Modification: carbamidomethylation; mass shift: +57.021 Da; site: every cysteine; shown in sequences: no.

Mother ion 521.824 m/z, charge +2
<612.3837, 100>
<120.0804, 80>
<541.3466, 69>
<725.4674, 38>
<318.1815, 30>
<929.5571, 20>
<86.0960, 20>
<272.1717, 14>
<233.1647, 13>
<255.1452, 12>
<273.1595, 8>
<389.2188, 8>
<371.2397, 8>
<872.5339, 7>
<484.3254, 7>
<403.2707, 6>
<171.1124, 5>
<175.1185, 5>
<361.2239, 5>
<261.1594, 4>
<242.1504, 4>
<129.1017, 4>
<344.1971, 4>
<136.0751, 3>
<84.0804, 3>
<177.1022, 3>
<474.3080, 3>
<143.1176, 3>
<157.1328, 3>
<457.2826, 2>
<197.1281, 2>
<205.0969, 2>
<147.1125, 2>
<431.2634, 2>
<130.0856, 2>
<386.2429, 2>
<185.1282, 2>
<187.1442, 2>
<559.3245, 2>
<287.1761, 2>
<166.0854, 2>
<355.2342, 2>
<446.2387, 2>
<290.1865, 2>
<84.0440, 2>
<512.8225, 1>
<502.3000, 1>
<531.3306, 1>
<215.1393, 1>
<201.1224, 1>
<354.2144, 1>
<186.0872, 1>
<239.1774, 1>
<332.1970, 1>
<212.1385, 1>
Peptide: LGFLAGLVPR 99%
Modified residues: none | Molecular formula: C50H83N13O11 | Monoisotopic mass: 1041.6335 Da | Share of listed intensity explained: 91% | Cleavages seen: 9 of 9 | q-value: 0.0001 | Organism: Pisum sativum | Precursor neutral mass: 1041.633 Da
Fragment annotation:
<612.3837, 100> (y(6))
<120.0804, 80> (F immonium)
<541.3466, 69> (y(5))
<725.4674, 38> (y(7))
<318.1815, 30> (b(3))
<929.5571, 20> (y(9))
<86.0960, 20> (L/I immonium)
<272.1717, 14> (y(2))
<233.1647, 13> (int(FL-CO))
<255.1452, 12> (y(2)-NH3)
<273.1595, 8> (none)
<389.2188, 8> (int(GFLA))
<371.2397, 8> (y(3))
<872.5339, 7> (y(8))
<484.3254, 7> (y(4))
<403.2707, 6> (a(4))
<171.1124, 5> (b(2))
<175.1185, 5> (y(1))
<361.2239, 5> (none)
<261.1594, 4> (int(FL))
<242.1504, 4> (int(LAG))
<129.1017, 4> (none)
<344.1971, 4> (none)
<136.0751, 3> (none)
<84.0804, 3> (none)
<177.1022, 3> (int(GF-CO))
<474.3080, 3> (a(5))
<143.1176, 3> (a(2))
<157.1328, 3> (int(LA-CO))
<457.2826, 2> (none)
<197.1281, 2> (int(VP))
<205.0969, 2> (int(GF))
<147.1125, 2> (none)
<431.2634, 2> (b(4))
<130.0856, 2> (none)
<386.2429, 2> (none)
<185.1282, 2> (int(LA))
<187.1442, 2> (none)
<559.3245, 2> (b(6))
<287.1761, 2> (none)
<166.0854, 2> (none)
<355.2342, 2> (int(LAGL))
<446.2387, 2> (none)
<290.1865, 2> (a(3))
<84.0440, 2> (none)
<512.8225, 1> (precursor-H2O++)
<502.3000, 1> (b(5))
<531.3306, 1> (a(6))
<215.1393, 1> (none)
<201.1224, 1> (none)
<354.2144, 1> (y(3)-NH3)
<186.0872, 1> (none)
<239.1774, 1> (none)
<332.1970, 1> (int(FLA))
<212.1385, 1> (none)

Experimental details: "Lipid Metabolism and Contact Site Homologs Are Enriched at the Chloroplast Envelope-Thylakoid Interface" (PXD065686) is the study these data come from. The sample was prepared from Lathyrus oleraceus. Sample details: material: chloroplast membrane fraction; extract: sucrose gradient membrane fraction, in-gel tryptic digest. The proteins had been digested by trypsin. Instrument = Orbitrap Eclipse.